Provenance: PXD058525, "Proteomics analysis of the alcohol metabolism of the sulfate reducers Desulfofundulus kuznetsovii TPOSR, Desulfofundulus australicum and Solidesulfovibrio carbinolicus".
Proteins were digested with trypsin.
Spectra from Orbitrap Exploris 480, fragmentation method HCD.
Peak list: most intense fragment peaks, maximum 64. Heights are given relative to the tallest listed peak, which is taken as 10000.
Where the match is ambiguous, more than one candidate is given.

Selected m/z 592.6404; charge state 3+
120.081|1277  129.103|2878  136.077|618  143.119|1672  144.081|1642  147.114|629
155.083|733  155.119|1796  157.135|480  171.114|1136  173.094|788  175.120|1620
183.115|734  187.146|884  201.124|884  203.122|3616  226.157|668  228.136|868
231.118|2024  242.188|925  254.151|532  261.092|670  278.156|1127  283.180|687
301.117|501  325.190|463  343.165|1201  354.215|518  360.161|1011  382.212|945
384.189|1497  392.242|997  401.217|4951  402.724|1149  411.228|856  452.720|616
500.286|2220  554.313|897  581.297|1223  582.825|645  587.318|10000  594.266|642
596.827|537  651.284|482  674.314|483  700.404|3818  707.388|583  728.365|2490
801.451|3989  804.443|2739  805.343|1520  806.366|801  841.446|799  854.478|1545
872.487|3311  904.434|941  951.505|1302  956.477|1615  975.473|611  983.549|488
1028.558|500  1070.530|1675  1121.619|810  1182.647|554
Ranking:
  VMEYAGPGVATLSVPER - very strong, 99%
Elemental formula: C78H126N20O25S
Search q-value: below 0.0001
Protein match: Aconitate hydratase A (C3Y92_03145, A0A4P6HY93)
Observed mass: 1774.899 Da
Peak identities: 175.120 -> y1 | 401.217 -> y3 | 500.286 -> y4 | 587.318 -> y5 | 700.404 -> y6 | 801.451 -> y7 | 872.487 -> y8 | 1182.647 -> y12 | 231.118 -> b2 | 360.161 -> b3 | 594.266 -> b5 | 651.284 -> b6 | 904.434 -> b9 | 975.473 -> b10 | 384.189 -> y3-NH3 | 854.478 -> y8-H2O | 554.313 -> y11-H2O^2 | 582.825 -> y12-H2O^2 | 203.122 -> a2 | 143.119 -> VA-CO internal | 155.083 -> GP internal | 171.114 -> VA internal | 173.094 -> AT internal | 183.115 -> LS-H2O internal | 201.124 -> LS internal | 228.136 -> GVA internal | 254.151 -> PGV internal | 261.092 -> ME internal | 325.190 -> PGVA internal | 136.077 -> Imm-Y